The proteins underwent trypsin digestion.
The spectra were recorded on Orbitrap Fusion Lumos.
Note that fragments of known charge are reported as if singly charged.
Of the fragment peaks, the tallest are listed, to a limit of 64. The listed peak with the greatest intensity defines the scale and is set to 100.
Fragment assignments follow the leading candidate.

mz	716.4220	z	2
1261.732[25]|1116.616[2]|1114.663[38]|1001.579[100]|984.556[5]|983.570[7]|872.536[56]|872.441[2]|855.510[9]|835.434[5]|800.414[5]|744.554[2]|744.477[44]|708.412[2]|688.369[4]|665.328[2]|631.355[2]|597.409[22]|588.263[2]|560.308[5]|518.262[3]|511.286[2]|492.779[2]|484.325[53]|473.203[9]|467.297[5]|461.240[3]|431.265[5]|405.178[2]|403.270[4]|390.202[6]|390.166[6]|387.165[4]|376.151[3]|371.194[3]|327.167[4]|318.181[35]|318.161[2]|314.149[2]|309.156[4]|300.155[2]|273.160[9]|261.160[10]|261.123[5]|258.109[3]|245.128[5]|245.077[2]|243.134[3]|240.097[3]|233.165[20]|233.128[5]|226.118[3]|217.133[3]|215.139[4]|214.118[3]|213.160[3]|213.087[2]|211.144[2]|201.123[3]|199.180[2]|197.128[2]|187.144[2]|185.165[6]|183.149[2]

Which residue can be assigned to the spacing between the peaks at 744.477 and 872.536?
Here the gap is 128.059, a match for glutamine (Q) with its residue mass of 128.059.

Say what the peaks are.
{"y4": 484.325, "y5 +L": 597.409, "y6 +F": 744.477, "y7 +Q": 872.536, "y8 +E": 1001.579, "y9 +I": 1114.663, "y10 +F": 1261.732, "b3 +AVF": 318.181, "b4 +I": 431.265, "b5 +E": 560.308, "b6 +Q": 688.369, "b7 +F": 835.434, "y4-NH3": 467.297, "y7-NH3": 855.510, "y8-H2O": 983.570, "y8-NH3": 984.556, "y8-NH3^2": 492.779, "a4": 403.270, "internal LP-CO": 183.149, "internal IV-CO": 185.165, "internal LP": 211.144, "internal IV": 213.160, "internal IE-CO": 215.139, "internal FI-CO": 233.165, "internal EQ-H2O": 240.097, "internal IE": 243.134, "internal EQ": 258.109, "internal FI": 261.160, "internal IEQ": 371.194, "internal EQF-H2O": 387.165, "internal FIE": 390.202, "internal EQF": 405.178, "internal FIEQ": 518.262}

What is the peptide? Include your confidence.
* AVFIEQFLPIVR, 0.99

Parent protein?
Pre-rRNA-processing protein IPI1 (IPI1, P38803), residues 294 to 305.

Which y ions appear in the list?
y4, y5, y6, y7, y8, y9 and y10.

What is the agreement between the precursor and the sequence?
That is an error of +0.6 ppm, since the calculated m/z is 716.4216.

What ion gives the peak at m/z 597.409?
The peak at m/z 597.409 is y5: the last 5 residues (LPIVR), charge 1+.